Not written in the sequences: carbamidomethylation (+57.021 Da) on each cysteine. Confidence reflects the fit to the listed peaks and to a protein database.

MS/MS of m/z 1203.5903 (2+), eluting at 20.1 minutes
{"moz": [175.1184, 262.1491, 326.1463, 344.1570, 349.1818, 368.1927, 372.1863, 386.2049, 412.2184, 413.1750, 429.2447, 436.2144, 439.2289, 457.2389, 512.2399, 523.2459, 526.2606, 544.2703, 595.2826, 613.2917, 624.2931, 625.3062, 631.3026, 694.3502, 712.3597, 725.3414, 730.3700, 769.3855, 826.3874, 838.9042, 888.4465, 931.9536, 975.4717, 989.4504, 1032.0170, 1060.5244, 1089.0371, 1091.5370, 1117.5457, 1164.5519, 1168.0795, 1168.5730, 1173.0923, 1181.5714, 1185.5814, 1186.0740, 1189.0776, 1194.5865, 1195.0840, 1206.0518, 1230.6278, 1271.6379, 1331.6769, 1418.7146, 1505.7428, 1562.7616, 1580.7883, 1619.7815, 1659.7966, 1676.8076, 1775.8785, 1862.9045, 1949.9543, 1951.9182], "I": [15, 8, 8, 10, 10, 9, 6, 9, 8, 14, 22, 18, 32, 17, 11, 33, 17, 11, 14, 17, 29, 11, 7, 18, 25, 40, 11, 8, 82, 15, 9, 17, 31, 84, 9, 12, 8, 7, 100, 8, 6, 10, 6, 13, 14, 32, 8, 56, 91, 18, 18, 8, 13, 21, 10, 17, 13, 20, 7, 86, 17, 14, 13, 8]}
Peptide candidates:
1. ATGGGLSSVGGGSSTIKYTTTSSSSR (confidence 0.99)
Chemical formula: C97H164N30O41; Calculated mass: 2405.1670 Da; Precursor mass error: -0.4 ppm; Matched intensity: 82%; Protein match: Keratin, type II cytoskeletal 6B (KRT6B, P04259); Protein's organism: Homo sapiens; Stretches of unproven order: T2-G3
Peak labels: 1117.5457 (y10) | 1195.0840 (precursor-NH3++) | 1676.8076 (y17) | 989.4504 (y9) | 826.3874 (y8) | 1194.5865 (precursor-H2O++) | 725.3414 (y7) | 523.2459 (y5) | 439.2289 (b6-H2O) | 975.4717 (y20++) | 624.2931 (y6) | 712.3597 (b9-H2O) | 429.2447 (a6) | 1418.7146 (y13) | 1619.7815 (y16) | 436.2144 (y4) | 1230.6278 (y11) | 526.2606 (b7-H2O) | 457.2389 (b6) | 613.2917 (b8-H2O) | 1562.7616 (y15) | 1775.8785 (y18) | 931.9536 (y19++) | 838.9042 (y17++) | 175.1184 (y1) | 1862.9045 (y19) | 1580.7883 (b18) | 1331.6769 (y12) | 1060.5244 (y22++) | 544.2703 (b7) | 730.3700 (b9) | 349.1818 (y3) | 1168.5730 (y25++ isotope) | 1505.7428 (y14) | 344.1570 (b5) | 888.4465 (y18++) | 1032.0170 (y21++) | 1089.0371 (y23++) | 769.3855 (b10-H2O) | 262.1491 (y2) | 326.1463 (b5-H2O) | 631.3026 (b8) | 1168.0795 (y25++)

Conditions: The sample material stems from Homo sapiens. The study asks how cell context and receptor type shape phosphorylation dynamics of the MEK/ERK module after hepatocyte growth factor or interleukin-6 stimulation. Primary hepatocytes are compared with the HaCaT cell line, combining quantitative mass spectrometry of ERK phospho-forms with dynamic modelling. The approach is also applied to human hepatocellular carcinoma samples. The peptides come from proteins digested with trypsin. Fragmentation was done with HCD.